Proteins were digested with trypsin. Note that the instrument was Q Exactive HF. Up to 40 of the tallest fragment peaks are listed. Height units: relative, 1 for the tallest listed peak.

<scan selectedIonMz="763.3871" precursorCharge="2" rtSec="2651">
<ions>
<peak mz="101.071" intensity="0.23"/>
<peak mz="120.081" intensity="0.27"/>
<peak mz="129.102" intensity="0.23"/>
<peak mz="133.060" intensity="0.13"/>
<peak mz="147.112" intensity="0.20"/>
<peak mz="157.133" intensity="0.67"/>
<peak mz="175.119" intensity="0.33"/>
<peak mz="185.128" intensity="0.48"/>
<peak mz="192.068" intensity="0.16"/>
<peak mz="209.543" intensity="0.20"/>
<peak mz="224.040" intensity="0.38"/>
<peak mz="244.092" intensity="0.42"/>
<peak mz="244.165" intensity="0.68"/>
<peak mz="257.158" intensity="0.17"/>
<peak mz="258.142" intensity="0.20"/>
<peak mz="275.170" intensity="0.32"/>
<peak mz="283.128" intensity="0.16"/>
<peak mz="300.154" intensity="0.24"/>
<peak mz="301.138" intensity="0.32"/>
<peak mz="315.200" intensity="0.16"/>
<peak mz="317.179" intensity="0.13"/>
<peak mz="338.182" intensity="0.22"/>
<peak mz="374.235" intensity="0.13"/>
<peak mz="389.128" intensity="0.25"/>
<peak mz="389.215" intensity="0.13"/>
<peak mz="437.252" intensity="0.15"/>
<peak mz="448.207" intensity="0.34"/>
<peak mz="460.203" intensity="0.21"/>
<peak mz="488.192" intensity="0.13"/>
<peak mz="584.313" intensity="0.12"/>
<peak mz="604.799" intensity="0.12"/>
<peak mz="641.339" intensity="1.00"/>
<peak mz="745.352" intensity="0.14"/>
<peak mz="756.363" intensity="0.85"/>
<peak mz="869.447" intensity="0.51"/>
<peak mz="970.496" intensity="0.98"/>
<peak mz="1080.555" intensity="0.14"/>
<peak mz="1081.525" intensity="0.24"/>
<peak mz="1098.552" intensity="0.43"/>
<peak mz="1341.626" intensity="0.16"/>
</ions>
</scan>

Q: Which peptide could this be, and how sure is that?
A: ALDQQTIDGFVYR
Match probability: 99%

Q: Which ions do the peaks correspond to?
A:
mz,ion
175.119,y1
338.182,y2
437.252,y3
584.313,y4
641.339,y5
756.363,y6
869.447,y7
970.496,y8
1098.552,y9
1341.626,y11
185.128,b2
300.154,b3
1081.525,y9-NH3
604.799,y10-H2O 2+
157.133,a2
244.092,internal DQ
101.071,Q immonium
120.081,F immonium

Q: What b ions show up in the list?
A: b2 and b3.

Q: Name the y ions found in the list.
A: y1, y2, y3, y4, y5, y6, y7, y8, y9 and y11.